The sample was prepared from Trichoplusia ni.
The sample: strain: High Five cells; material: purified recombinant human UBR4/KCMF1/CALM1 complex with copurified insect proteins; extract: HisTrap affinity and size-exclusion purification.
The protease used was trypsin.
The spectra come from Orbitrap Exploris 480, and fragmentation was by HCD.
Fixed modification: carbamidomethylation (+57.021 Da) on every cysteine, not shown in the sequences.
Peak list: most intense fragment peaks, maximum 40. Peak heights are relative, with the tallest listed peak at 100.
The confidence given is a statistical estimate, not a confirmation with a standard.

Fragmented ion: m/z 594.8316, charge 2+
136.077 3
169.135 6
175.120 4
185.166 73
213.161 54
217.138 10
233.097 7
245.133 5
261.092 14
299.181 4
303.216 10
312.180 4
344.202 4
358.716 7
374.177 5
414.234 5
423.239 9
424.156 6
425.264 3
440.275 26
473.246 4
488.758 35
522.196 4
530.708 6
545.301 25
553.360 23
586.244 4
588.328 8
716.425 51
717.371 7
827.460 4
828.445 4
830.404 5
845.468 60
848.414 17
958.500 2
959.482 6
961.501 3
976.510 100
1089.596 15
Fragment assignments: 303.216 y2 +RK, 440.275 y3 +H, 553.360 y4 +I, 716.425 y5 +Y, 358.716 y5²⁺, 845.468 y6 +E, 423.239 y6²⁺, 976.510 y7 +M, 488.758 y7²⁺, 1089.596 y8 +L, 545.301 y8²⁺, 213.161 b2 +VL, 344.202 b3 +M, 473.246 b4 +E, 827.460 y6-H2O, 828.445 y6-NH3, 414.234 y6-H2O²⁺, 958.500 y7-H2O, 959.482 y7-NH3, 185.166 a2, 217.138 internal LM-CO, 233.097 internal ME-CO, 245.133 internal LM, 261.092 internal ME, 374.177 internal LME, 424.156 internal MEY, 136.077 immonium Y
Likeliest peptide: VLMEYIHRK, probability 99%
Modified residues: none; Calculated monoisotopic mass: 1187.6485 Da; Precursor error: +0.1 ppm; Share of listed intensity explained: 88%; Bonds covered: 7 of 8; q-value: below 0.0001; Source protein: Ribosomal protein L19 (LOC113496638, A0A7E5VTX2)